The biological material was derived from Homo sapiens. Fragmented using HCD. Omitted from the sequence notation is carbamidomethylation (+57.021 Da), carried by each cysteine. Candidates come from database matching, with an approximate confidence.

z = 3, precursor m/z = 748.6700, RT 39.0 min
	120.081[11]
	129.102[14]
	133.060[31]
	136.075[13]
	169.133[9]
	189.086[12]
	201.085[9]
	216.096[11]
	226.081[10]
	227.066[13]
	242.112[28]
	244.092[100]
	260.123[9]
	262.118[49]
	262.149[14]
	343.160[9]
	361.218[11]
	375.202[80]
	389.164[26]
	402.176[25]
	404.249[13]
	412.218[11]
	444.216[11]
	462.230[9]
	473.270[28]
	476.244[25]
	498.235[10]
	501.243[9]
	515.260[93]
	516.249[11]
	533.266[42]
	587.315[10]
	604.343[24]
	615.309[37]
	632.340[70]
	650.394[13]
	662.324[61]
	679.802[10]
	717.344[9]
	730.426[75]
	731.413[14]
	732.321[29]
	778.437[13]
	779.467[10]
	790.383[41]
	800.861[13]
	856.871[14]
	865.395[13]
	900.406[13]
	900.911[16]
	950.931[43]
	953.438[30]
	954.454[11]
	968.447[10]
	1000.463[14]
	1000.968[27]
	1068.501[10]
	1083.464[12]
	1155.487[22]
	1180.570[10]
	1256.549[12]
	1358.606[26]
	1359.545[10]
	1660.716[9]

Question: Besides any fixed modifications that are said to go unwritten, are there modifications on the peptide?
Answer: No modifications to list.

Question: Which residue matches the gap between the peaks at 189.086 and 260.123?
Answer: Subtraction gives 71.037, which matches the residue mass of alanine (A) (71.037).

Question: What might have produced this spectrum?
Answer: STAEPVSQSTTSDYQWDVSR
Confidence: almost certain

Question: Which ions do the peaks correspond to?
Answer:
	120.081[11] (?)
	129.102[14] (?)
	133.060[31] (?)
	136.075[13] (imm Y)
	169.133[9] (?)
	189.086[12] (b2)
	201.085[9] (?)
	216.096[11] (?)
	226.081[10] (?)
	227.066[13] (?)
	242.112[28] (b3-H2O)
	244.092[100] (?)
	260.123[9] (b3)
	262.118[49] (?)
	262.149[14] (y2)
	343.160[9] (?)
	361.218[11] (y3)
	375.202[80] (?)
	389.164[26] (b4)
	402.176[25] (?)
	404.249[13] (?)
	412.218[11] (internal PVSQ)
	444.216[11] (?)
	462.230[9] (?)
	473.270[28] (?)
	476.244[25] (y4)
	498.235[10] (?)
	501.243[9] (?)
	515.260[93] (?)
	516.249[11] (?)
	533.266[42] (?)
	587.315[10] (?)
	604.343[24] (?)
	615.309[37] (?)
	632.340[70] (?)
	650.394[13] (?)
	662.324[61] (y5)
	679.802[10] (?)
	717.344[9] (?)
	730.426[75] (?)
	731.413[14] (?)
	732.321[29] (?)
	778.437[13] (?)
	779.467[10] (?)
	790.383[41] (y6)
	800.861[13] (?)
	856.871[14] (?)
	865.395[13] (?)
	900.406[13] (?)
	900.911[16] (?)
	950.931[43] (?)
	953.438[30] (y7)
	954.454[11] (?)
	968.447[10] (?)
	1000.463[14] (?)
	1000.968[27] (?)
	1068.501[10] (?)
	1083.464[12] (?)
	1155.487[22] (y9)
	1180.570[10] (?)
	1256.549[12] (y10)
	1358.606[26] (?)
	1359.545[10] (?)
	1660.716[9] (?)

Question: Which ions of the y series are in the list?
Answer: y2, y3, y4, y5, y6, y7, y9 and y10.

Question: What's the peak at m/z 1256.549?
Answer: Peak at m/z 1256.549, assigned y10: the last 10 residues (TSDYQWDVSR), charge 1+.

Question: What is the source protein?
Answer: Protein LYRIC (MTDH, Q86UE4), residues 351 to 370.

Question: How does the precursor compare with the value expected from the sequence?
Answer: Taking 748.6732 as the calculated m/z, the error equals -4.3 ppm.